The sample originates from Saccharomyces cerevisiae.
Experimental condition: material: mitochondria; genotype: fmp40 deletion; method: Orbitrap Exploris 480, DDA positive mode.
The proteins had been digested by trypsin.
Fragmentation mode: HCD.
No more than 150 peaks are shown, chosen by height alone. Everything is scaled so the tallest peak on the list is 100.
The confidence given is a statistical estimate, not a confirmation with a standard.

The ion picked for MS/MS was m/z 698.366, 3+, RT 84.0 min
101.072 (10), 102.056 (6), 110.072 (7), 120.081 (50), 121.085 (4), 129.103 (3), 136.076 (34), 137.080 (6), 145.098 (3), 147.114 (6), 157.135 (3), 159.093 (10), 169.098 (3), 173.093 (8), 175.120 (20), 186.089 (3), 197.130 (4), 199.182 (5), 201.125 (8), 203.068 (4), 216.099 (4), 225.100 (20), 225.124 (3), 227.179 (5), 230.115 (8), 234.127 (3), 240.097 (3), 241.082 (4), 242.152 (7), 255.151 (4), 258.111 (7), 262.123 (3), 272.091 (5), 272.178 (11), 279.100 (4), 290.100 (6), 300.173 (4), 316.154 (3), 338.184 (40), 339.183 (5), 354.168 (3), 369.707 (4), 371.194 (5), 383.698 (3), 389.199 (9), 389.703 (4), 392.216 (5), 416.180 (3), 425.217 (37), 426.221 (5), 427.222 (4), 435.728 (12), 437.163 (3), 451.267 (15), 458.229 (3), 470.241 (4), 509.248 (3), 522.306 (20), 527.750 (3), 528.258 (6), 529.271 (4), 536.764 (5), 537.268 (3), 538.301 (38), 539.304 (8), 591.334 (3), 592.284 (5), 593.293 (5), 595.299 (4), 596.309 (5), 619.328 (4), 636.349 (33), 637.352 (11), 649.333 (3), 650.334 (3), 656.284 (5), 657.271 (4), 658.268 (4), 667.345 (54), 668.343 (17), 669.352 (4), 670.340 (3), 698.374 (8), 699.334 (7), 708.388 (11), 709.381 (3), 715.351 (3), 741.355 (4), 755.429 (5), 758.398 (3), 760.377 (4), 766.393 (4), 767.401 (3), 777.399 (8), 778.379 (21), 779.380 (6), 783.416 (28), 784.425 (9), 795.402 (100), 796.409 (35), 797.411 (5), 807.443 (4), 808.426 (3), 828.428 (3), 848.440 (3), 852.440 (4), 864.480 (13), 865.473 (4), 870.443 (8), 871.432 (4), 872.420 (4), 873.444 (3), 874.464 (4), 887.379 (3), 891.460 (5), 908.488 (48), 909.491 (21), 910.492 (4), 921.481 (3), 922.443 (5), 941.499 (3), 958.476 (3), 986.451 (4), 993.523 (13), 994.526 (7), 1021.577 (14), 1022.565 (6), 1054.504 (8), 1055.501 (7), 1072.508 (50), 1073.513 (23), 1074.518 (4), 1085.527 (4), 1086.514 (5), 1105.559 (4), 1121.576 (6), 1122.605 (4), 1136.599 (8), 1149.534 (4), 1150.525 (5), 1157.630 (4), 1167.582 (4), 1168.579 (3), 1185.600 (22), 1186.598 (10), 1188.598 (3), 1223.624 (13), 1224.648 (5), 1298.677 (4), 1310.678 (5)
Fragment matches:
175.120	y_1
425.217	y_3
538.301	y_4
667.345	y_5
795.402	y_6
908.488	y_7
1021.577	y_8
1136.599	y_9
1223.624	y_10
1310.678	y_11
669.352	y_17+++
225.100	b_2
338.184	b_3
451.267	b_4
522.306	b_5
636.349	b_6
783.416	b_7
392.216	b_7++
870.443	b_8
435.728	b_8++
1072.508	b_10
536.764	b_10++
1185.600	b_11
593.293	b_11++
1298.677	b_12
649.333	y_5-H2O
777.399	y_6-H2O
778.379	y_6-NH3
389.199	y_6-H2O++
891.460	y_7-NH3
619.328	b_6-NH3
766.393	b_7-NH3
383.698	b_7-NH3++
852.440	b_8-H2O
470.241	b_9-H2O++
1054.504	b_10-H2O
527.750	b_10-H2O++
1167.582	b_11-H2O
755.429	a_7
186.089	internal AN
199.182	internal LL-CO
201.125	internal LS
203.068	internal SD
227.179	internal LL
230.115	internal QE-CO
240.097	internal QE-H2O
242.152	internal LQ
258.111	internal QE
272.091	internal SSD-H2O
290.100	internal SSD
316.154	internal SDL
371.194	internal LQE
458.229	internal QELS
101.072	imm Q
102.056	imm E
110.072	imm H
120.081	imm F
136.076	imm Y
121.085	imm F isotope
137.080	imm Y isotope
339.183	b_3 isotope
389.703	y_6-H2O++ isotope
426.221	y_3 isotope
537.268	b_10++ isotope
539.304	y_4 isotope
637.352	b_6 isotope
668.343	y_5 isotope
767.401	b_7-NH3 isotope
779.380	y_6-NH3 isotope
784.425	b_7 isotope
796.409	y_6 isotope
797.411	y_6 2nd isotope
909.491	y_7 isotope
910.492	y_7 2nd isotope
1055.501	b_10-H2O isotope
1073.513	b_10 isotope
1074.518	b_10 2nd isotope
1168.579	b_11-H2O isotope
1186.598	b_11 isotope
Proposed sequence: SHLLANFSSDLLQELSYR (almost certain)
Formula: C93H145N25O30; Calculated monoisotopic mass: 2092.0589 Da; Matched intensity: 77%; From protein: Meiotic sister-chromatid recombination protein 6, mitochondrial (MSC6, Q08818); Protein positions: 102-119; Protein's organism: Saccharomyces cerevisiae; Measured neutral mass: 2092.076 Da; Order not fixed by the main ion series: S16-Y17